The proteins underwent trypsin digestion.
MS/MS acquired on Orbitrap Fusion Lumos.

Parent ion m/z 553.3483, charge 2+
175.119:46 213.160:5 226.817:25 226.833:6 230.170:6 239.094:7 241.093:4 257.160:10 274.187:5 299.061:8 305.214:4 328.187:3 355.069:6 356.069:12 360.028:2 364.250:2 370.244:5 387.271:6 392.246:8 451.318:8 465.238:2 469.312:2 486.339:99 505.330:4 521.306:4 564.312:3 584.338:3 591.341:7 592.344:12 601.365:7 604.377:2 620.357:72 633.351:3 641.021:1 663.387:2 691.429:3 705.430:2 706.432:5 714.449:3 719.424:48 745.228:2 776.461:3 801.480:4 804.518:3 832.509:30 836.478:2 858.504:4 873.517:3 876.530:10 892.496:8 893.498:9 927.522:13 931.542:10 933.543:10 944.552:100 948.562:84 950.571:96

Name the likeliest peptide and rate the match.
#1 (+304.21)-SLDVLVR (99%)

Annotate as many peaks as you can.
175.12 [y1] | 213.16 [VL internal] | 257.16 [y2-NH3] | 274.19 [y2] | 305.21 [whole tag] | 328.19 [LDV internal] | 364.25 [a1] | 370.24 [y3-NH3] | 387.27 [y3] | 392.25 [b1] | 469.31 [y4-NH3] | 486.34 [y4] | 505.33 [b2] | 584.34 [y5-NH3] | 601.37 [y5] | 620.36 [b3] | 691.43 [a4] | 714.45 [y6] | 719.42 [b4] | 804.52 [a5] | 832.51 [b5]